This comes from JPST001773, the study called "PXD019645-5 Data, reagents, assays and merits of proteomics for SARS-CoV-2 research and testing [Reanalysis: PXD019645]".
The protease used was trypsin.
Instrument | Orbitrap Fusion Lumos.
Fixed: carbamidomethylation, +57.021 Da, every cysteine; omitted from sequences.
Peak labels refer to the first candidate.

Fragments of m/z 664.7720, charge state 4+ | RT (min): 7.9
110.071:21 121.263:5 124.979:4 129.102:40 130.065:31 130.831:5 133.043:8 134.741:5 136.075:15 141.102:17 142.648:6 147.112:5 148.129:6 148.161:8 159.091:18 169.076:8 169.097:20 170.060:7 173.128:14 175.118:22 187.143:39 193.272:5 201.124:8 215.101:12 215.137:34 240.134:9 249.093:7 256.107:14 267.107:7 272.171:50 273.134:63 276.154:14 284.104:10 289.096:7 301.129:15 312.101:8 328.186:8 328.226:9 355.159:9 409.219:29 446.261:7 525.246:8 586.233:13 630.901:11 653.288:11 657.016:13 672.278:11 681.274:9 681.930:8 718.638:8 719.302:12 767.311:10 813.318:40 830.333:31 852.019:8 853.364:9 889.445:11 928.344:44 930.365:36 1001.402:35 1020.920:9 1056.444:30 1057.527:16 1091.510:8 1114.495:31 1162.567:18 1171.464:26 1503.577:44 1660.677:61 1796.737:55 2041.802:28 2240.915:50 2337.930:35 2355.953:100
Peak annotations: 110.071 -> immonium H, 133.043 -> immonium C(cam), 136.075 -> immonium Y, 159.091 -> immonium W, 173.128 -> int. SL-CO, 175.118 -> y1, 201.124 -> int. SL, 267.107 -> int. EH, 273.134 -> a2, 284.104 -> b2-NH3, 301.129 -> b2, 409.219 -> y3, 586.233 -> y9 2+, 653.288 -> y5, 672.278 -> y11 2+, 718.638 -> y18 3+, 813.318 -> y6, 830.333 -> y14 2+, 928.344 -> y7, 1020.920 -> y17 2+, 1056.444 -> y8, 1171.464 -> y9, 1503.577 -> y12, 1796.737 -> y15, 2240.915 -> y19, 2337.930 -> y20-H2O, 2355.953 -> y20
Best candidate: NWDSLDEHGVCTADKDCEDAYR - 99%
Modified residues: only the fixed ones; Molecular formula: C108H158N32O43S2; Matched intensity: 50%; Precursor neutral mass: 2655.059 Da